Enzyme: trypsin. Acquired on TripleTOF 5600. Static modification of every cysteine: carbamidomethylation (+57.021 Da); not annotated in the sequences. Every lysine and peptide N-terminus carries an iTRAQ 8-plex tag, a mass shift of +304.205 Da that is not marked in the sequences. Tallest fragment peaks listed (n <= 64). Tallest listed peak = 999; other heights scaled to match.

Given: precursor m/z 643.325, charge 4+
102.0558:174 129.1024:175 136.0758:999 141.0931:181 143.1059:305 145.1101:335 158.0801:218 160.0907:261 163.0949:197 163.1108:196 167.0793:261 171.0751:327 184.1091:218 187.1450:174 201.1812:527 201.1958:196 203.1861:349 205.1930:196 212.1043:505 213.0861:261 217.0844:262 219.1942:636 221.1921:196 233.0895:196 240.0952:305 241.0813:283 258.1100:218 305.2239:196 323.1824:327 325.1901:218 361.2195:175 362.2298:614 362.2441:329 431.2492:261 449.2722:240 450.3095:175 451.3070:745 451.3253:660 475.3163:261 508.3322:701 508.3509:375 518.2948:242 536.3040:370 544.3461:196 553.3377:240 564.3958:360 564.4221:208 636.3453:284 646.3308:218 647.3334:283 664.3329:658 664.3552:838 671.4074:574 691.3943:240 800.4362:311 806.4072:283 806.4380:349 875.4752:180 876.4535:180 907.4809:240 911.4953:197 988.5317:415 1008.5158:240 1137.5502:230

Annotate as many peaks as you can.
y1 +K (451.33), y2 +G (508.33), y3 +Y (671.41), y4 +E (800.44), b1 +G (362.23), b2 +S (449.27), b3 +S (536.30), b4 +Q (664.36), b7 +PNL (988.53), y5-17 (911.50), b2-18 (431.25), b3-18 (518.29), b4-17 (647.33), E immonium (102.06), Y immonium (136.08)

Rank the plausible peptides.
GSSQPNLSTSYSEQEYGK
Assignment confidence: 99%